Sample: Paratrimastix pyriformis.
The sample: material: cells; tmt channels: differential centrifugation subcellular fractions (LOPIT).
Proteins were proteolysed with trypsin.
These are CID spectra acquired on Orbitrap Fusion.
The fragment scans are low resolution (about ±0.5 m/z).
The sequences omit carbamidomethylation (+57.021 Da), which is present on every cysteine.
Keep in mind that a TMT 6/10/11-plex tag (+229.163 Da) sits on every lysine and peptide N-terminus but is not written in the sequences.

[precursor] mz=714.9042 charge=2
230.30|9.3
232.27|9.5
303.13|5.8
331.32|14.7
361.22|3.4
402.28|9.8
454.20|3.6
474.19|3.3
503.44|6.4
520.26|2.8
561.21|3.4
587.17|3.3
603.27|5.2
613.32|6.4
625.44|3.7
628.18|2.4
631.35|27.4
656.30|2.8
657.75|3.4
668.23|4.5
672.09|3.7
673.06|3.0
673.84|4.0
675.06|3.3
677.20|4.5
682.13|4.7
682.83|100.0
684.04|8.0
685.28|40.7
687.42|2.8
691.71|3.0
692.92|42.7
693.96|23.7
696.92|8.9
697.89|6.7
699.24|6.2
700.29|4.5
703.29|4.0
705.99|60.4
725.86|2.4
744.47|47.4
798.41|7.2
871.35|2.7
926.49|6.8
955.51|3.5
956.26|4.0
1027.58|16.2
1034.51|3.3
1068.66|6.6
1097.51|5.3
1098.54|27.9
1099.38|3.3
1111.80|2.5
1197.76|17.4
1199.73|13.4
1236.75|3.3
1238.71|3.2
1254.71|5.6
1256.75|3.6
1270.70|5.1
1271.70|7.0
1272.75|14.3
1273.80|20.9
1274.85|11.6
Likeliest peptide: TATQIPNIEGR
Assignment confidence: 99%
Mods: only the fixed ones | Calculated mass: 1427.7935 Da | Mass error: +0.2 ppm | Intensity explained: 48% | From protein: Cobalamin synthesis protein P47K (PAPYR_6463, A0ABQ8UME8) | Protein positions: 596-606 | Taxon: Paratrimastix pyriformis
Fragment matches:
230.30|9.3 (none)
232.27|9.5 (y2)
303.13|5.8 (a1)
331.32|14.7 (b1)
361.22|3.4 (y3)
402.28|9.8 (b2)
454.20|3.6 (none)
474.19|3.3 (y4)
503.44|6.4 (b3)
520.26|2.8 (none)
561.21|3.4 (none)
587.17|3.3 (none)
603.27|5.2 (a4)
613.32|6.4 (b4-H2O)
625.44|3.7 (none)
628.18|2.4 (none)
631.35|27.4 (b4)
656.30|2.8 (none)
657.75|3.4 (none)
668.23|4.5 (none)
672.09|3.7 (none)
673.06|3.0 (none)
673.84|4.0 (none)
675.06|3.3 (none)
677.20|4.5 (none)
682.13|4.7 (none)
682.83|100.0 (none)
684.04|8.0 (none)
685.28|40.7 (y6)
687.42|2.8 (none)
691.71|3.0 (none)
692.92|42.7 (none)
693.96|23.7 (none)
696.92|8.9 (none)
697.89|6.7 (none)
699.24|6.2 (none)
700.29|4.5 (none)
703.29|4.0 (none)
705.99|60.4 (precursor-H2O 2+)
725.86|2.4 (none)
744.47|47.4 (b5)
798.41|7.2 (y7)
871.35|2.7 (none)
926.49|6.8 (y8)
955.51|3.5 (b7)
956.26|4.0 (none)
1027.58|16.2 (y9)
1034.51|3.3 (none)
1068.66|6.6 (b8)
1097.51|5.3 (none)
1098.54|27.9 (y10)
1099.38|3.3 (y10 M+1)
1111.80|2.5 (none)
1197.76|17.4 (b9)
1199.73|13.4 (none)
1236.75|3.3 (b10-H2O)
1238.71|3.2 (none)
1254.71|5.6 (b10)
1256.75|3.6 (none)
1270.70|5.1 (none)
1271.70|7.0 (none)
1272.75|14.3 (none)
1273.80|20.9 (none)
1274.85|11.6 (none)